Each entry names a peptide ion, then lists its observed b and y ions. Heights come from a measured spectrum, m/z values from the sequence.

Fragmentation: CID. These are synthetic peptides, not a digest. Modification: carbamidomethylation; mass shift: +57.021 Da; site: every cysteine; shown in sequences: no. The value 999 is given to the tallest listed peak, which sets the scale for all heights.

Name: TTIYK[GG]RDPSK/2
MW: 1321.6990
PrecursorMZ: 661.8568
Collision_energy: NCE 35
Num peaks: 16
234.145 60 y2
331.198 529 y3
446.225 20 y4
496.762 30 b7(2+)
504.267 50 y7(2+)
560.809 70 y8(2+)
588.804 60 b9(2+)
602.326 80 y5
611.333 40 y9(2+)
721.388 20 b5
844.464 80 y6
877.489 30 b6
992.516 999 b7
1007.527 100 y7
1120.611 20 y8
1176.601 40 b9

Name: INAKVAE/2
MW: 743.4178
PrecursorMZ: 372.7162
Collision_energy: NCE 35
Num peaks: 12
148.060 150 y1
219.098 60 y2
228.134 420 b2
299.171 90 b3
316.174 20 y6(2+)
318.166 30 y3
427.266 10 b4
446.261 110 y4
517.298 999 y5
526.335 40 b5
597.372 180 b6
631.341 440 y6

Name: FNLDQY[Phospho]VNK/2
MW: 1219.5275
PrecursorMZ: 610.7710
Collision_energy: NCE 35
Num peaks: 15
261.156 130 y2
262.119 649 b2
360.224 90 y3
375.203 180 b3
490.230 190 b4
537.237 140 y8(2+)
603.254 260 y4
618.288 40 b5
731.312 340 y5
846.339 999 y6
861.318 80 b6
959.423 969 y7
960.386 460 b7
1073.466 60 y8
1074.429 130 b8

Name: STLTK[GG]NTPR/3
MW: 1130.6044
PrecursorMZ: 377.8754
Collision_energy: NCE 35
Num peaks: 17
175.119 20 y1
187.113 10 y3(2+)
189.087 230 b2
244.135 10 y4(2+)
272.172 200 y2
302.171 20 b3
323.182 130 b5(2+)
365.204 70 y5(2+)
373.219 40 y3
403.219 40 b4
415.728 150 y6(2+)
430.727 90 b7(2+)
472.270 999 y7(2+)
479.254 60 b8(2+)
487.262 180 y4
522.793 30 y8(2+)
645.357 10 b5

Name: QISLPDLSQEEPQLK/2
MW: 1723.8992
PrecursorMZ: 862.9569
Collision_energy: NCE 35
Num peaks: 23
329.182 20 b3
442.266 40 b4
485.308 230 y4
614.351 70 y5
642.328 430 y11(2+)
654.346 20 b6
698.870 50 y12(2+)
742.386 70 y13(2+)
743.393 60 y6
767.430 20 b7
854.462 999 b8
871.452 30 y7
958.484 220 y8
982.520 10 b9
1071.568 70 y9
1111.563 20 b10
1186.595 20 y10
1240.606 100 b11
1283.648 929 y11
1396.732 40 y12
1465.717 10 b13
1483.764 160 y13
1578.801 20 b14

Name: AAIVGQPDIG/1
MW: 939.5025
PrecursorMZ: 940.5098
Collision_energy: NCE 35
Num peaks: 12
355.234 40 b4
401.203 80 y4
412.255 20 b5
529.262 20 y5
540.314 400 b6
586.283 50 y6
637.367 20 b7
685.352 80 y7
752.394 60 b8
798.436 60 y8
865.478 999 b9
869.473 30 y9

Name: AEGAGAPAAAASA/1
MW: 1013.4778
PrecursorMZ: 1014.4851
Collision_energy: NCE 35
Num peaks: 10
457.204 30 b6
554.257 10 b7
558.288 90 y7
625.294 60 b8
686.347 90 y9
696.331 200 b9
767.368 619 b10
838.405 999 b11
925.437 839 b12
943.448 20 y12

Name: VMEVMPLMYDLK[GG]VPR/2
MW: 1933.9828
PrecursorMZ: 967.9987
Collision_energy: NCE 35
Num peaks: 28
272.172 10 y2
360.159 100 b3
371.240 70 y3
459.227 70 b4
590.268 90 b5
613.378 80 y4
673.368 140 y10(2+)
687.320 10 b6
726.462 100 y5
738.889 110 y11(2+)
782.882 10 b12(2+)
788.423 30 y12(2+)
800.404 70 b7
832.416 60 b13(2+)
841.489 120 y6
852.944 40 y13(2+)
931.445 80 b8
1004.552 240 y7
1094.508 40 b9
1135.593 120 y8
1209.535 30 b10
1248.677 40 y9
1322.619 30 b11
1345.730 999 y10
1476.770 150 y11
1564.757 60 b12
1575.839 10 y12
1663.826 100 b13

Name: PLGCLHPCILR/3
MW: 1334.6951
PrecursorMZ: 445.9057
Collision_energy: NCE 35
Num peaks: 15
211.144 50 b2
329.689 190 y5(2+)
339.673 50 b6(2+)
398.218 20 y6(2+)
401.287 20 y3
428.196 10 b4
468.215 30 b8(2+)
534.776 20 y8(2+)
561.318 20 y4
563.286 999 y9(2+)
581.299 20 b10(2+)
619.828 200 y10(2+)
658.370 140 y5
678.339 70 b6
795.429 10 y6

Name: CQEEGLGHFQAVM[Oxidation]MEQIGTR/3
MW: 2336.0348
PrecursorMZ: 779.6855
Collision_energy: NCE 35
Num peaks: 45
276.167 44 y2
289.096 111 b2
333.188 144 y3
418.139 89 b3
446.272 89 y4
456.187 44 b8(2+)
491.228 89 y8(2+)
529.722 67 b9(2+)
540.762 67 y9(2+)
547.182 100 b4
574.331 122 y5
576.281 111 y10(2+)
593.751 155 b10(2+)
604.203 22 b5
629.269 166 b11(2+)
640.310 55 y11(2+)
678.804 189 b12(2+)
703.373 244 y6
713.844 111 y12(2+)
717.287 55 b6
752.321 455 b13(2+)
774.309 22 b7
810.885 311 y14(2+)
817.842 100 b14(2+)
834.414 255 y7
867.427 111 y15(2+)
882.363 78 b15(2+)
895.937 311 y16(2+)
911.368 78 b8
946.392 111 b16(2+)
960.459 333 y17(2+)
981.449 477 y8
1002.934 266 b17(2+)
1024.980 999 y18(2+)
1031.445 89 b18(2+)
1058.436 78 b9
1080.518 222 y9
1081.969 100 b19(2+)
1089.009 44 y19(2+)
1151.555 189 y10
1186.495 78 b10
1257.532 67 b11
1279.613 22 y11
1356.600 44 b12
1426.682 22 y12

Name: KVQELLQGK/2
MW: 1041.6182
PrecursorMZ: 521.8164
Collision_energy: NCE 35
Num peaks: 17
204.134 230 y2
228.171 154 b2
332.193 138 y3
356.229 92 b3
408.235 31 y7(2+)
445.277 292 y4
448.764 46 b8(2+)
457.769 61 y8(2+)
485.272 138 b4
558.361 323 y5
598.356 138 b5
687.404 369 y6
711.440 261 b6
815.462 999 y7
839.499 261 b7
896.520 77 b8
914.531 938 y8

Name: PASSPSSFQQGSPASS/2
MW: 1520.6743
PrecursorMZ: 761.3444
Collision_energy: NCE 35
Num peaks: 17
256.129 60 b3
343.161 130 b4
361.172 529 y4
448.204 60 y5
505.225 170 y6
527.246 90 b6
614.278 100 b7
633.284 290 y7
889.405 290 b9
908.411 140 y9
995.443 100 y10
1017.464 410 b10
1074.485 110 b11
1161.517 999 b12
1179.528 190 y12
1266.560 50 y13
1329.607 140 b14

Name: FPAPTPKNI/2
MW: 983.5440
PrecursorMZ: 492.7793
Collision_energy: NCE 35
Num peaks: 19
245.128 480 b2
246.145 160 y2
286.674 20 y5(2+)
316.166 500 b3
335.200 160 y6(2+)
370.719 210 y7(2+)
374.240 20 y3
413.218 30 b4
419.245 579 y8(2+)
427.232 160 b8(2+)
471.293 519 y4
514.266 230 b5
572.340 60 y5
611.319 10 b6
669.393 999 y6
739.414 539 b7
740.430 749 y7
837.483 60 y8
853.457 30 b8

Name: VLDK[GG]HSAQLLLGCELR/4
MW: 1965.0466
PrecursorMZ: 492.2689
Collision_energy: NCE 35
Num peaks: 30
175.119 10 y1
288.203 60 y2
289.142 70 y4(2+)
317.652 200 y5(2+)
328.187 20 b3
369.537 40 b9(3+)
374.195 490 y6(2+)
397.711 190 b6(2+)
407.231 400 b10(3+)
417.246 160 y3
430.737 20 y7(2+)
444.926 490 b11(3+)
463.933 310 b12(3+)
517.277 30 b13(3+)
546.963 10 y13(3+)
553.801 599 b9(2+)
560.291 70 b14(3+)
577.276 200 y4
585.305 20 y14(3+)
597.986 20 b15(3+)
610.343 999 b10(2+)
623.000 20 y15(3+)
630.342 30 y11(2+)
634.298 599 y5
666.885 240 b11(2+)
695.396 60 b12(2+)
698.872 20 y12(2+)
747.382 320 y6
775.411 10 b13(2+)
839.933 30 b14(2+)